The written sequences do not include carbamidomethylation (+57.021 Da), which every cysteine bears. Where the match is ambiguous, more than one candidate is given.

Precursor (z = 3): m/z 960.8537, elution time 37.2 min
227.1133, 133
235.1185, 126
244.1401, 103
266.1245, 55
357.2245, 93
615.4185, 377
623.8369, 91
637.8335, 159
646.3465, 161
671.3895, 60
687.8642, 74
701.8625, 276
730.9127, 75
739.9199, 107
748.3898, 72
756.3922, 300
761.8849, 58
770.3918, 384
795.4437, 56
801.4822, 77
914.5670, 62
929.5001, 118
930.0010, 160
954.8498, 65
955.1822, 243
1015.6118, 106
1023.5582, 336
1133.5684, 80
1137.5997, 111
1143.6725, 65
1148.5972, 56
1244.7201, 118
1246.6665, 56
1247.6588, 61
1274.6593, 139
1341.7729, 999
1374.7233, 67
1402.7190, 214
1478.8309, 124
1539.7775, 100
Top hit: SRIPVINAGDGGHQHPTQTLADLLTIR
Probability correct: 99%
Mods: none | Calculated mass: 2879.5366 Da | Precursor error: +0.9 ppm | Intensity explained: 86% | Bond coverage: 13 of 26 | Species: Roseburia intestinalis | Order not shown by the fragments: S1-R2, P4-D10, A21-D22, L23-R27
Ion assignments:
- y12+, 1341.7729
- b15++, 770.3918
- y5+, 615.4185
- b10+, 1023.5582
- b14++, 701.8625
- precursor-NH3+++, 955.1822
- b14+, 1402.7190
- y17++ isotope, 930.0010
- b13++, 637.8335
- b13+, 1274.6593
- b2-NH3+, 227.1133
- int. HP, 235.1185
- y13+, 1478.8309
- y17++, 929.5001
- y11+, 1244.7201
- b12+, 1137.5997
- y13++, 739.9199
- y9+, 1015.6118
- b2+, 244.1401
- b15+, 1539.7775
- b3+, 357.2245
- b22++, 1133.5684
- y7+, 801.4822
- y13-H2O++, 730.9127
- a14+, 1374.7233
- y10+, 1143.6725
- precursor-H2O+++, 954.8498
- y8+, 914.5670
- y12++, 671.3895
- b15-NH3++, 761.8849
- a13+, 1246.6665
- int. HQ, 266.1245

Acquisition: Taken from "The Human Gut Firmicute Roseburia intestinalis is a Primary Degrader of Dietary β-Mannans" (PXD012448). Organism(s): Roseburia intestinalis L1-82. Sample conditions: strain: L1-82; genome: PRJNA30005; medium: YCFA with 0.5% glucose; time: mid-exponential phase. The proteins underwent trypsin digestion. Spectra were acquired by HCD fragmentation; the instrument was Q Exactive.